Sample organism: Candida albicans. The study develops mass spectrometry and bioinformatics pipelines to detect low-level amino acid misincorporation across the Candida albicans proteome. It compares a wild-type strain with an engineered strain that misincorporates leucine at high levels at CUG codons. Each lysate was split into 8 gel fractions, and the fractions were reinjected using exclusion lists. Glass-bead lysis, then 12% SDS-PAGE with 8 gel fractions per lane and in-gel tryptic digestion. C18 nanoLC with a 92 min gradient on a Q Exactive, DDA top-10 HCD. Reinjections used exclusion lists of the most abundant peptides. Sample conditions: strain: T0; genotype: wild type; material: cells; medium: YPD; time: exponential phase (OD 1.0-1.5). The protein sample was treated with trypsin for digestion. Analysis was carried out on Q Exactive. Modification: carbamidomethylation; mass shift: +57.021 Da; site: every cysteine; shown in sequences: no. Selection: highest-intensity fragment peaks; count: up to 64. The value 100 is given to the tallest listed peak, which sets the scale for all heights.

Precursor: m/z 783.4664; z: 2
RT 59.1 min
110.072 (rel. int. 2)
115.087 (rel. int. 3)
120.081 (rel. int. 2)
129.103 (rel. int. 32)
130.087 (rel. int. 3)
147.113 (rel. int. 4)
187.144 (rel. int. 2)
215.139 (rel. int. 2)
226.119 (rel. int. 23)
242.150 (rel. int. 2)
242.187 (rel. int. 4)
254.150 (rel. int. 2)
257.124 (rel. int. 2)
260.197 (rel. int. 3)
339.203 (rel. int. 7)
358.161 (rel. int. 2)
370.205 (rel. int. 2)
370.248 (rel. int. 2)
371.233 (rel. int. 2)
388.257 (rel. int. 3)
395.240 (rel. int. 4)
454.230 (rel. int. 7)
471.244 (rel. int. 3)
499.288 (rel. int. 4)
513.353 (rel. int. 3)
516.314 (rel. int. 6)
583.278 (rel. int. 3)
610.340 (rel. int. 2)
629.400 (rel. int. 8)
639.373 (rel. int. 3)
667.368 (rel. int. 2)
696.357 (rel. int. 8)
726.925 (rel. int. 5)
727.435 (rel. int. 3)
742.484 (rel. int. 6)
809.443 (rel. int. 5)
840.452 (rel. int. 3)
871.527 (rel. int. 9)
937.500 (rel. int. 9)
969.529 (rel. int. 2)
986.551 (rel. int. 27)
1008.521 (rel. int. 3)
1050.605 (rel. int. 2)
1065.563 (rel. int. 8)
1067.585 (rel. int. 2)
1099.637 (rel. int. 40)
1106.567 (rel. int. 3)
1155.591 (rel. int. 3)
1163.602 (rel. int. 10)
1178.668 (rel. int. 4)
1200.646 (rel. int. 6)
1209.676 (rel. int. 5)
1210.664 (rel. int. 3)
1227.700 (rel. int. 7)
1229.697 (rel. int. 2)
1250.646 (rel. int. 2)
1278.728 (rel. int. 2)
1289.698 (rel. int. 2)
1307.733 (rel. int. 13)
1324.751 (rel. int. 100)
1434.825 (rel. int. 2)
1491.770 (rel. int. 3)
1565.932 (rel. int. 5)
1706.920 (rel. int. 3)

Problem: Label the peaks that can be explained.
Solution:
129.10	y1-H2O+
130.09	y1-NH3+
147.11	y1+
226.12	int PQ
242.15	int QI
242.19	b2+
257.12	int QQ
260.20	y2+
339.20	b6-H2O++
358.16	int IDE
370.25	y3-H2O+
371.23	y3-NH3+
388.26	y3+
454.23	int PQID
471.24	int IDEL
499.29	y4-NH3+
516.31	y4+
629.40	y5+
696.36	int PQIDEL
726.93	y12++
742.48	y6+
871.53	y7+
969.53	y8-NH3+
986.55	y8+
1099.64	y9+
1178.67	b10+
1209.68	y10-H2O+
1210.66	y10-NH3+
1227.70	y10+
1289.70	b11-NH3+
1307.73	y11-NH3+
1324.75	y11+
1434.83	y12-H2O+
1565.93	precursor+

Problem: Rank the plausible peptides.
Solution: IKPQIDELLQQIK
Confidence in the match: almost certain, 99%
Could also be: n/a

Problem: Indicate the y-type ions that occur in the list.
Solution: y1, y2, y3, y4, y5, y6, y7, y8, y9, y10, y11 and y12.

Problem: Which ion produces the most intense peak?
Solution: m/z 1324.751 = y11+; the last 11 residues (PQIDELLQQIK), charge 1+.